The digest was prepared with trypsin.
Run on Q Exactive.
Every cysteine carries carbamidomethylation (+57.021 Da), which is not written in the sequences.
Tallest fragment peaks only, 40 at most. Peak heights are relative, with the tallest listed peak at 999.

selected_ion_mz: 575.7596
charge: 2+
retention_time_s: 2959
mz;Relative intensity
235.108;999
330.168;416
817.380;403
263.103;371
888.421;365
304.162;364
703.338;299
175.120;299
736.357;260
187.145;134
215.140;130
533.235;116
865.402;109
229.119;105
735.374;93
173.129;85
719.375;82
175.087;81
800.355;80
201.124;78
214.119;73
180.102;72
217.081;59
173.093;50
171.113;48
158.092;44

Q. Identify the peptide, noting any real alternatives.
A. DFANGLNDER
Conf.: almost certain
Close rivals: none

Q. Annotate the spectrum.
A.
m/z 175.120: y1+
m/z 304.162: y2+
m/z 533.235: y4+
m/z 703.338: y6+
m/z 817.380: y7+
m/z 888.421: y8+
m/z 263.103: b2+
m/z 158.092: y1-NH3+
m/z 800.355: y7-NH3+
m/z 235.108: a2+
m/z 171.113: internal GL

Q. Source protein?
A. acyl-CoA oxidase (AOX1_1, B8CA48, Thalassiosira pseudonana), residues 574 to 583.

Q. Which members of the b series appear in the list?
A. b2.

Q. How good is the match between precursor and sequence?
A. The theoretical m/z is 575.7598, which gives an error of -0.4 ppm.

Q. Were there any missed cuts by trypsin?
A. None present.